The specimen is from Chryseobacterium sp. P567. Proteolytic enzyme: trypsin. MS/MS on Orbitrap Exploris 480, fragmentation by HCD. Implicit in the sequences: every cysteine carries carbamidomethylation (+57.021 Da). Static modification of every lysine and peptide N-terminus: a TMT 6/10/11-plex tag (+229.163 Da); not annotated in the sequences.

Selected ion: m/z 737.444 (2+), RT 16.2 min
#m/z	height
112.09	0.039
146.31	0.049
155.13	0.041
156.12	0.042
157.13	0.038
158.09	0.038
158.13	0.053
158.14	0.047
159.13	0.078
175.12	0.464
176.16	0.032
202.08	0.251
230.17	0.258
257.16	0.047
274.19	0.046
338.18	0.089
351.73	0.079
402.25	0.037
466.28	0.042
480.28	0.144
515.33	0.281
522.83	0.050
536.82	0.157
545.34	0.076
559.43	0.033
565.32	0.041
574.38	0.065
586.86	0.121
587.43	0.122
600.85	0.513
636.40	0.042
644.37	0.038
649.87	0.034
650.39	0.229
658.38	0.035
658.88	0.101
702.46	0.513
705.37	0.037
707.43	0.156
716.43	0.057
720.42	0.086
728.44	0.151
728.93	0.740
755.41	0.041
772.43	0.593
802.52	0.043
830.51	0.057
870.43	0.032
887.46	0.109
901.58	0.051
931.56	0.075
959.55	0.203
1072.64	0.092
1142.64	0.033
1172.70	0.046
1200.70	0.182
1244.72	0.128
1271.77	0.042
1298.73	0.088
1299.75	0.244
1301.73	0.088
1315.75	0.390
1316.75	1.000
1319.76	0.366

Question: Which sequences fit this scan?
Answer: KDQELQVR (high)

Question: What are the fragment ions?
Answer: 175.12 y1, 274.19 y2, 402.25 y3, 515.33 y4, 644.37 y5, 772.43 y6, 887.46 y7, 587.43 b1, 702.46 b2, 830.51 b3, 959.55 b4, 480.28 b4++, 1072.64 b5, 536.82 b5++, 1200.70 b6, 600.85 b6++, 650.39 b7++, 158.09 y1-NH3, 257.16 y2-NH3, 755.41 y6-NH3, 870.43 y7-NH3, 559.43 a1, 802.52 a3, 931.56 a4, 1172.70 a6, 728.44 precursor-H2O++, 728.93 precursor-NH3++, 112.09 imm R-NH3, 230.17 whole tag

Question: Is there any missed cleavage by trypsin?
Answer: Cleavage did not occur after K1; the total is 1.